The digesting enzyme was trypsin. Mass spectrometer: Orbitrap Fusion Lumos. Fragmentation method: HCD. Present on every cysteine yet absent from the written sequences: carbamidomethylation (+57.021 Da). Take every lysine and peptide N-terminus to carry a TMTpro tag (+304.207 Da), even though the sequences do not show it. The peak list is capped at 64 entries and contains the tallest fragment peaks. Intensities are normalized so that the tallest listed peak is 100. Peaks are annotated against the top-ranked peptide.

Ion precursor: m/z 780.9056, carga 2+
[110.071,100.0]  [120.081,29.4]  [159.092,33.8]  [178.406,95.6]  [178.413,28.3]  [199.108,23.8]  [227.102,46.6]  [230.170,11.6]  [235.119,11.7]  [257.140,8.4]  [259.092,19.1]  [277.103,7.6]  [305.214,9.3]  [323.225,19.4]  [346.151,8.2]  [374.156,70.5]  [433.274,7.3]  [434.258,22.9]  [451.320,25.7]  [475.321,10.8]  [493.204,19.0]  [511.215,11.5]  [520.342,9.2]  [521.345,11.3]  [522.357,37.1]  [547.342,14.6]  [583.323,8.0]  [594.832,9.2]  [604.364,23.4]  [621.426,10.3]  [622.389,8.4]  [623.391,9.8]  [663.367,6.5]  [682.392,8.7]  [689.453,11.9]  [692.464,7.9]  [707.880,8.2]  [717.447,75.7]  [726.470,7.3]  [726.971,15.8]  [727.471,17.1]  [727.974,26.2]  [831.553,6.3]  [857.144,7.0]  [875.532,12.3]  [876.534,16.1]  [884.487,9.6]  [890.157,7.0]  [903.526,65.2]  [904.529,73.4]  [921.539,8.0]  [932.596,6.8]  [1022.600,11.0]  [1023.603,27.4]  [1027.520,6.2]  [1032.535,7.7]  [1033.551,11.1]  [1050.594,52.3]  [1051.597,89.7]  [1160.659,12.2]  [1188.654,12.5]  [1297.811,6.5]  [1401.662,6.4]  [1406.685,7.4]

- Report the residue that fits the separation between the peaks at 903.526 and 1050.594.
  Spacing 147.068 -> phenylalanine (F), residue mass 147.068.

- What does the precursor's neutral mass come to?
  In daltons, 1559.797, from (m/z − 1.00728) × 2.

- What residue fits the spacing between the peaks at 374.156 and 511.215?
  The separation is 137.059, consistent with histidine (H) at residue mass 137.059.

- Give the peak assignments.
  y2 +EE 277.10; y3 +P 374.16; y4 +H 511.22; b1 +E 434.26; b2 +I 547.34; b3 +G 604.36; b4 +L 717.45; b5 +W 903.53; b6 +F 1050.59; y2-H2O 259.09; y4-H2O 493.20; a4 689.45; a5 875.53; a6 1022.60; imm(H) 110.07; imm(F) 120.08; imm(W) 159.09; cleaved tag 305.21; b5 M+1 904.53

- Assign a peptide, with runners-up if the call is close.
  EIGLWFHPEE
Conf.: very high, 99%